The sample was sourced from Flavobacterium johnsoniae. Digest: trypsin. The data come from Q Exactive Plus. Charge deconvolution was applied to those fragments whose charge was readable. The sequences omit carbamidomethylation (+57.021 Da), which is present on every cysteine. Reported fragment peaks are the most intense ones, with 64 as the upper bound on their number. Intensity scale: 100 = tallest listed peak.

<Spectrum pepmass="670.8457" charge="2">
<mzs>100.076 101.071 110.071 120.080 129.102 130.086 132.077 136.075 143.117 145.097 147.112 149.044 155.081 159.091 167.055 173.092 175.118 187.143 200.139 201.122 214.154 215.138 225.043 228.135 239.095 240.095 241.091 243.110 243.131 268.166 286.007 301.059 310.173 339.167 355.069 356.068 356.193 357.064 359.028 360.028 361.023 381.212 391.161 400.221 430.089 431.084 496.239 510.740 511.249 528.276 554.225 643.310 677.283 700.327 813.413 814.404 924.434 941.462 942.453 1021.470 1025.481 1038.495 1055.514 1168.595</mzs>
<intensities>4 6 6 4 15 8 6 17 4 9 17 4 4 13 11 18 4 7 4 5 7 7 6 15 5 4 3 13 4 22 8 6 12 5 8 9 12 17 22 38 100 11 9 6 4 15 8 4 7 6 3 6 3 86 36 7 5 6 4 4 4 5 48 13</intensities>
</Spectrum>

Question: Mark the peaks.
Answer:
700.327  y6
1055.514  y9
813.413  y7
268.166  b3-H2O
173.092  b2
136.075  Y immonium
147.112  y1
228.135  int IN
129.102  y1-H2O
243.110  int NQ
1168.595  y10
310.173  y2
356.193  int INQ
381.212  y3
145.097  a2
391.161  int GFDA
496.239  y4
130.086  y1-NH3
187.143  int TI-CO
511.249  b5-NH3
215.138  int TI
400.221  b4
941.462  y8
528.276  b5
101.071  Q immonium
643.310  y5
1038.495  y9-NH3
120.080  F immonium
155.081  b2-H2O
200.139  int IN-CO

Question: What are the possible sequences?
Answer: ATINQIGFDAYK (99%)

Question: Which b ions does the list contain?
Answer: b2, b4 and b5.

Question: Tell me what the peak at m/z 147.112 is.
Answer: The peak at m/z 147.112 is the ion y1, which here means the last residue (K), charge 1+.

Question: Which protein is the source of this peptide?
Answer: Thiol-disulfide isomerase or thioredoxin (SAMN05444388_10221, A0A1M5IB72), residues 106 to 117.